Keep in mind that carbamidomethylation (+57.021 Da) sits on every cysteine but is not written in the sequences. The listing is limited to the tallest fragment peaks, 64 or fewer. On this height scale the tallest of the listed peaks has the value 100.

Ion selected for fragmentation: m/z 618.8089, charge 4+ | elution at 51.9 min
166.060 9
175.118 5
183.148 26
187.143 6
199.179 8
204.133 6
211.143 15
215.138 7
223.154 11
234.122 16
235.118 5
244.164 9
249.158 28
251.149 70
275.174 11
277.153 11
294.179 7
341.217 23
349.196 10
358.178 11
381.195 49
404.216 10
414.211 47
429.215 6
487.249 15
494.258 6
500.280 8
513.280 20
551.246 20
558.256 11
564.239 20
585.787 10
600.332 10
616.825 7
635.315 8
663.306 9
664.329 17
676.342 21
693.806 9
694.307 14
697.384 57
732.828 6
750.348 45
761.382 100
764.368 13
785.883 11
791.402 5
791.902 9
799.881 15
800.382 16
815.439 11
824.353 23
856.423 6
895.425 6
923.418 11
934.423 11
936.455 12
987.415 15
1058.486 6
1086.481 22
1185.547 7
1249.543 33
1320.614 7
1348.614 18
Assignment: LHYVYPYPHVDDVIPLM(+15.99)AEGK (confidence 0.99)
PTMs: oxidation on M17 | Chemical formula: C116H170N26O32S | Calculated monoisotopic mass: 2471.2195 Da | Mass error: -5.3 ppm | Matched intensity: 63% | Bonds covered: 14 of 20 | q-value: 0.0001 | Neutral mass: 2471.206 Da | Residues whose order the peaks leave open: L1-H2, P6-Y7, P8-H9, A18-E19, G20-K21
Fragment matches:
  761.382 y7
  251.149 b2
  697.384 y7-CH4SO
  381.195 y7(2+)
  414.211 b3
  750.348 b12(2+)
  183.148 int. IP-CO
  676.342 b5
  513.280 b4
  551.246 y5
  564.239 int. PHVDD
  664.329 y6
  800.382 b13(2+)+i
  211.143 int. IP
  487.249 y5-CH4SO
  799.881 b13(2+)
  936.455 b7
  223.154 a2
  358.178 int. PLM(+15.99)
  558.256 int. PLM(+15.99)AE
  404.216 y4
  349.196 y7-CH4SO(2+)
  585.787 b9(2+)
  600.332 y6-CH4SO
  663.306 int. PHVDDV
  635.315 b10(2+)
  204.133 y2
  856.423 b14(2+)
  429.215 int. PLM(+15.99)A
  235.118 int. PH

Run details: Peptides were produced with trypsin as the protease. The mass spectrometer used was Orbitrap Fusion Lumos, with HCD as the fragmentation method.